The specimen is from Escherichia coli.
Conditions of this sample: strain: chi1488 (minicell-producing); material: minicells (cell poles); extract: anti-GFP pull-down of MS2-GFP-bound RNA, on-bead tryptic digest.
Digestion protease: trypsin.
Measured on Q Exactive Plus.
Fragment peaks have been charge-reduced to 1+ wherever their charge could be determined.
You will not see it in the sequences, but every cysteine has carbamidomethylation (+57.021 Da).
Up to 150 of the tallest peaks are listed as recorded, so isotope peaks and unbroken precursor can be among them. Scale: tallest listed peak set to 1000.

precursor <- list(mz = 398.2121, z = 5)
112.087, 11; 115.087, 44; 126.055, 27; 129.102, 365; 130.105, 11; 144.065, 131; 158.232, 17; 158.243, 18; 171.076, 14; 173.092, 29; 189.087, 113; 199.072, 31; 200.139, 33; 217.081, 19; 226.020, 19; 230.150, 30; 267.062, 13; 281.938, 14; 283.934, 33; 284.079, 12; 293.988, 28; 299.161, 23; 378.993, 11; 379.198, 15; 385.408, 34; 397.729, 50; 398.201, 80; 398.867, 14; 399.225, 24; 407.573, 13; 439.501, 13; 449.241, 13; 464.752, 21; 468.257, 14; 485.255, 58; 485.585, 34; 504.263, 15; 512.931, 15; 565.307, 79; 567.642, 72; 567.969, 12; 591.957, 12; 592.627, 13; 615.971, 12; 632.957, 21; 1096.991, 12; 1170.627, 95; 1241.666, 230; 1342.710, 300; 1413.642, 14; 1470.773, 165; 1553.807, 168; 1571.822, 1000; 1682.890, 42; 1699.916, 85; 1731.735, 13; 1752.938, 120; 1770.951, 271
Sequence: DTAKTQTAERPSTTRPAR [strong, 90%]
Chemical formula: C80H139N29O30
Calculated monoisotopic mass: 1986.0243 Da
Mass error: -0.1 ppm
Cleavages seen: 7 of 17
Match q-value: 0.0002
Observed mass: 1986.024 Da
Residues whose order the peaks leave open: D1-T2, E9-R18
Fragment ions:
1571.82	y14+
1342.71	y12+
1770.95	y16+
1241.67	y11+
1553.81	y14-H2O+
1470.77	y13+
1752.94	y16-H2O+
189.09	a2+
1170.63	y10+
1699.92	y15+
1682.89	y15-NH3+
200.14	internal AK
199.07	b2-H2O+
230.15	internal KT
173.09	internal TA
217.08	b2+
112.09	Imm-R-NH3